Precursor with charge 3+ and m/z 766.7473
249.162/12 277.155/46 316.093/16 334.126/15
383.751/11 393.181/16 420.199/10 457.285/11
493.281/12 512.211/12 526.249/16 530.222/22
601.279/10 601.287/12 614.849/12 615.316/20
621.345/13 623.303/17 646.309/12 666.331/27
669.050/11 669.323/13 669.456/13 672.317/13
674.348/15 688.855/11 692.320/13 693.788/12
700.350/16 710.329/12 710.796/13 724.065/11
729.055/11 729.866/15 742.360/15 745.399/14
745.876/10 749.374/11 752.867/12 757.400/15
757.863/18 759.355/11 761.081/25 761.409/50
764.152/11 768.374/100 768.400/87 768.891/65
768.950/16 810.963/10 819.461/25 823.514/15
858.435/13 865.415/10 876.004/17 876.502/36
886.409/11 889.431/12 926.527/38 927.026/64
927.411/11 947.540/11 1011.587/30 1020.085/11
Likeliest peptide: EM[+15.9949]GLTIEEVDKLTGPVIGRPK
Confidence: 0.90
Also possible: none
Molecular formula: C100H172N26O33S
Monoisotopic mass: 2297.2301 Da
Precursor error: -4.4 ppm
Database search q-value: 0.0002
Assignments: 316.093 = b3-H2O | 383.751 = y7 2+ | 457.285 = y4 | 530.222 = b5-H2O | 757.863 = b14-H2O 2+ | 761.081 = precursor-NH3 3+ | 761.409 = precursor-NH3 3+ M+1 | 819.461 = y15 2+ | 823.514 = y8 | 876.004 = y16 2+ | 926.527 = y17 2+ | 927.026 = y17 2+ M+1 | 1011.587 = y19 2+

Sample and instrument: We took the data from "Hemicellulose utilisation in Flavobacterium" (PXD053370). The sample was taken from Flavobacterium sp. F52. Experimental condition: strain: DSM2064 (UW101); material: whole cells; medium: minimal A medium with xyloglucan. Digestion was done with trypsin. Instrument | Orbitrap Fusion.